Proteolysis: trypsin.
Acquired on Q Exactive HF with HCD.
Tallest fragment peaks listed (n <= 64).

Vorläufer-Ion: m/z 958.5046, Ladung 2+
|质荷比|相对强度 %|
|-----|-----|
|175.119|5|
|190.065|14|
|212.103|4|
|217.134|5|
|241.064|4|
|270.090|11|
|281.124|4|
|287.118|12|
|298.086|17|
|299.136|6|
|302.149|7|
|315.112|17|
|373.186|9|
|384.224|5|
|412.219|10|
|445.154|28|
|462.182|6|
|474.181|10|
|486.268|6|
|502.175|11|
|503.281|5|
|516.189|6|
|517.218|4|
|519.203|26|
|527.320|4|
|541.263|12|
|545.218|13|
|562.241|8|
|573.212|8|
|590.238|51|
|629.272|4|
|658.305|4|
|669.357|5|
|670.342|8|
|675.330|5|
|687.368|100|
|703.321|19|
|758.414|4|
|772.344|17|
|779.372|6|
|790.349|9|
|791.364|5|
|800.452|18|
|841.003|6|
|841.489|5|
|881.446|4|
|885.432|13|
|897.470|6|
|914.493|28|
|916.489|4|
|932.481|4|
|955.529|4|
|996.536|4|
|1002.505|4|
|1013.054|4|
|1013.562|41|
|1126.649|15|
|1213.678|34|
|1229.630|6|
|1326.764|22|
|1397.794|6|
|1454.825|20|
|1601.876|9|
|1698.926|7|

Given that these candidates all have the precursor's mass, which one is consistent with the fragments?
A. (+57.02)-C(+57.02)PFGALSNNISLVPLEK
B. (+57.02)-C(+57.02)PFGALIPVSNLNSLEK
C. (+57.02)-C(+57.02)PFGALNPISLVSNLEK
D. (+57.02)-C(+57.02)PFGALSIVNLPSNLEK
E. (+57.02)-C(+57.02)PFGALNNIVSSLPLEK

D ((+57.02)-C(+57.02)PFGALSIVNLPSNLEK). In terms of matched b and y ions, the counts are 13 for A, 11 for B, 12 for C, 20 for D and 11 for E.

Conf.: highly likely
Matched peaks:
y4+ 503.28
y6+ 687.37
y7+ 800.45
y8+ 914.49
y9+ 1013.56
y10+ 1126.65
y11+ 1213.68
y12+ 1326.76
y13+ 1397.79
y14+ 1454.83
y15+ 1601.88
y16+ 1698.93
b2+ 315.11
b3+ 462.18
b4+ 519.20
b5+ 590.24
b6+ 703.32
b7+ 790.35
b9+ 1002.51
b11+ 1229.63
y6-H2O+ 669.36
y6-NH3+ 670.34
y8-NH3+ 897.47
y9-NH3+ 996.54
b7-H2O+ 772.34
b8-H2O+ 885.43
a1+ 190.07
a2+ 287.12
a5+ 562.24
a6+ 675.33
internal PSN-H2O 281.12
internal PSN 299.14
internal PFG 302.15
internal PFGA 373.19
internal NLPS 412.22
internal PFGAL 486.27
internal PSNLE 541.26